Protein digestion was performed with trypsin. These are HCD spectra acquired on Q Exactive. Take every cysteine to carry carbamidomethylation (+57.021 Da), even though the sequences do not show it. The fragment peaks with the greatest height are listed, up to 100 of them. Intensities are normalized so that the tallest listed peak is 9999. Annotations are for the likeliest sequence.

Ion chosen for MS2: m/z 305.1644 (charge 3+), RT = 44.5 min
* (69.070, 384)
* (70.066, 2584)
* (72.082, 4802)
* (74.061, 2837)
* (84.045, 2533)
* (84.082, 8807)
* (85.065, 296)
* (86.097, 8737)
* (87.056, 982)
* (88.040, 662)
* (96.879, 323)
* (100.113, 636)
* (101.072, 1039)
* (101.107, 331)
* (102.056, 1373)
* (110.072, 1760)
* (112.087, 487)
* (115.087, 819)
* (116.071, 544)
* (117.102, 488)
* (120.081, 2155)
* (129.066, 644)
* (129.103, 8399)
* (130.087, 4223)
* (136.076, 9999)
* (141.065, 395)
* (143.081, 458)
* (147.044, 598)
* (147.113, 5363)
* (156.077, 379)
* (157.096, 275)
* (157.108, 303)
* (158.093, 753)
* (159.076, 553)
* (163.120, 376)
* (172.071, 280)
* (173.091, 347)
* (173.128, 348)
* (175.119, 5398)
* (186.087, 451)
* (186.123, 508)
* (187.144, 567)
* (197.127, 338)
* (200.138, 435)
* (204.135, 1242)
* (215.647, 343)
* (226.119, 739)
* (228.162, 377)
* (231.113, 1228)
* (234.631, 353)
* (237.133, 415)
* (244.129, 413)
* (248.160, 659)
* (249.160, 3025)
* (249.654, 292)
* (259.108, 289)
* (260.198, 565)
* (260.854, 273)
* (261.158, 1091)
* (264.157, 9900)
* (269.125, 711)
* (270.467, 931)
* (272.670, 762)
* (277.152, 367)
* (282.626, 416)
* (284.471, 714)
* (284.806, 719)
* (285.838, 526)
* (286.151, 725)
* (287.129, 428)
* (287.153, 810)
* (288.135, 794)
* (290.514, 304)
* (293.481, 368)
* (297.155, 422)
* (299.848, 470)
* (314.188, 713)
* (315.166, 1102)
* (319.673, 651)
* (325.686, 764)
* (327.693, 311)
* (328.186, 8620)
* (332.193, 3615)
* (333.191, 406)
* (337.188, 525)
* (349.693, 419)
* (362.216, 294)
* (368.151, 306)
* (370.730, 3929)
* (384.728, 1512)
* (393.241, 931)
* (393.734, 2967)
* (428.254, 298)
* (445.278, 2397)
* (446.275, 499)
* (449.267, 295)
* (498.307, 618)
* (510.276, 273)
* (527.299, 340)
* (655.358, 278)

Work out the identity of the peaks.
74.061 y1^2, 84.045 imm E-H2O, 84.082 imm K-NH3, 86.097 imm L/I, 87.056 imm N, 101.107 imm K, 102.056 imm E, 110.072 imm H, 129.103 y1-H2O, 130.087 y1-NH3, 147.113 y1, 249.654 y4^2, 260.198 y2, 269.125 b3-H2O, 349.693 y6^2, 498.307 y4

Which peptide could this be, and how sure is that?
TNAETHLK
Estimated probability: 85%
Alternatives: none in contention

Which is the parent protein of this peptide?
Nonsense-mediated mRNA decay protein 5 (NMD5, P46970), residues 22 to 29.

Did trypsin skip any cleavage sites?
It has none.